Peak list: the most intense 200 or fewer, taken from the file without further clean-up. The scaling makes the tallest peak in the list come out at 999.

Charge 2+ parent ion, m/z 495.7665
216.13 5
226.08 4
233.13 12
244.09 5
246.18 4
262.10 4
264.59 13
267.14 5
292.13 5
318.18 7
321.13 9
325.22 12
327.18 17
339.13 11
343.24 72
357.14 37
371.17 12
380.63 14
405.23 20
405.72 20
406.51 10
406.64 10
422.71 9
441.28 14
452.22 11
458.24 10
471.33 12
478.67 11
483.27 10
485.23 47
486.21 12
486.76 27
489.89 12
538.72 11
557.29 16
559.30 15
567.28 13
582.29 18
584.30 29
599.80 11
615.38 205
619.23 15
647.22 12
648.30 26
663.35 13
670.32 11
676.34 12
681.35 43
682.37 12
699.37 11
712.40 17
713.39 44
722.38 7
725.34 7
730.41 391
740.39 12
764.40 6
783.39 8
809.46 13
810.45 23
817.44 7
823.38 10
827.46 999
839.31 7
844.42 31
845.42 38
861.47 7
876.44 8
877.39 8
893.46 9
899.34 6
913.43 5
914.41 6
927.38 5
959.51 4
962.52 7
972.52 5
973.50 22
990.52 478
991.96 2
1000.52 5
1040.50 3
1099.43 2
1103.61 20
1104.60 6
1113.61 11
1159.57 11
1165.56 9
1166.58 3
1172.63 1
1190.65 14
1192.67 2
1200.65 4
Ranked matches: {"YPDGSKPVK": 0.99}
Elemental formula: C45H71N11O14; Monoisotopic mass: 989.5182 Da; Error: +0.3 ppm; Share of listed intensity explained: 76%; Backbone bonds with an ion: 6 of 8; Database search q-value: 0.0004; Protein: Transgelin (TAGLN, Q01995); Organism: Homo sapiens; Measured neutral mass: 989.518 Da; Order not shown by the fragments: G4-S5, P7-V8
Marked peaks: int(SK) at 216.13, a2 at 233.13, y3 at 343.24, y8-H2O^2 at 405.23, y8-NH3^2 at 405.72, b8^2 at 422.71, y4 at 471.33, int(PDGSK) at 485.23, p-H2O^2 at 486.76, int(PDGSKP) at 582.29, y6 at 615.38, b6 at 648.30, y7-H2O at 712.40, y7-NH3 at 713.39, y7 at 730.41, y8-H2O at 809.46, y8 at 827.46, b8 at 844.42, p at 990.52

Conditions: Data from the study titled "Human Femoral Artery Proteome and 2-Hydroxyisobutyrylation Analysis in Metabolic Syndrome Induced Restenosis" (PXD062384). In terms of species, the sample is from Homo sapiens. The peptides result from digestion with trypsin. The instrument in this experiment was timsTOF Pro. Fragments with a clear isotope pattern were recalculated as singly charged ions.